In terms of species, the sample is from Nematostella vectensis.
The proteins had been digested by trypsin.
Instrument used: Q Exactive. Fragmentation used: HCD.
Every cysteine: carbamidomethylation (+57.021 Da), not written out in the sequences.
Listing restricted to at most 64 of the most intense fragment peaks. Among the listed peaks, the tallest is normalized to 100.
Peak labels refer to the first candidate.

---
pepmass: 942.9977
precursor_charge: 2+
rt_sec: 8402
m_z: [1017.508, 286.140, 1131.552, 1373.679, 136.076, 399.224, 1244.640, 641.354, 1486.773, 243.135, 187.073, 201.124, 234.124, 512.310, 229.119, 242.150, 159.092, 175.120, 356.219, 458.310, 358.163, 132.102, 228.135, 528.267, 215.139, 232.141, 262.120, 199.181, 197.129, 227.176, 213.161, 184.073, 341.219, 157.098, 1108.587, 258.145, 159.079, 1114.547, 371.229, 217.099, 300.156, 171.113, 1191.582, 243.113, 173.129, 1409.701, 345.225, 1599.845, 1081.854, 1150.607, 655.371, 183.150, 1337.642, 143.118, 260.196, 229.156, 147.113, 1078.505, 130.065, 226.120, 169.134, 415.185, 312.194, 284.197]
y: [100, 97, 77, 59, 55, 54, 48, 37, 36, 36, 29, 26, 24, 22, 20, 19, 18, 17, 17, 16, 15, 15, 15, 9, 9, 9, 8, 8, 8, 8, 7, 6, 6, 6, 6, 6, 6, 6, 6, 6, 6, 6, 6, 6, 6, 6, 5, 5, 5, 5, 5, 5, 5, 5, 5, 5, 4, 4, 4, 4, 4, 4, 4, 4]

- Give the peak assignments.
  1017.51 is y9, 286.14 is b3, 1131.55 is y10, 1373.68 is y12, 399.22 is b4, 1244.64 is y11, 641.35 is b6, 1486.77 is y13, 243.14 is internal LE, 187.07 is b2, 201.12 is internal DL-28, 512.31 is b5, 229.12 is internal DL, 175.12 is y1, 356.22 is internal LLE, 458.31 is y4, 358.16 is internal EDL, 228.14 is internal IN, 215.14 is internal LE-28, 232.14 is y2, 199.18 is internal LL-28, 227.18 is internal LL, 213.16 is internal VL, 258.15 is a3, 159.08 is a2, 371.23 is a4, 171.11 is internal AV, 345.23 is y3, 1599.85 is y14, 143.12 is internal AV-28, 284.20 is internal AVL

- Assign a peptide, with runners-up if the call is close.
  DAVLLEINPMSEDLLGR (prob. 99%)

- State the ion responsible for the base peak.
  The peak at m/z 1017.508 is assigned to y9, which represents the last 9 residues (PMSEDLLGR), charge 1+.

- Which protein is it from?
  Succinate--CoA ligase [ADP-forming] subunit beta, mitochondrial (NEMVEDRAFT_v1g208385, A7S8F2), residues 224 to 240.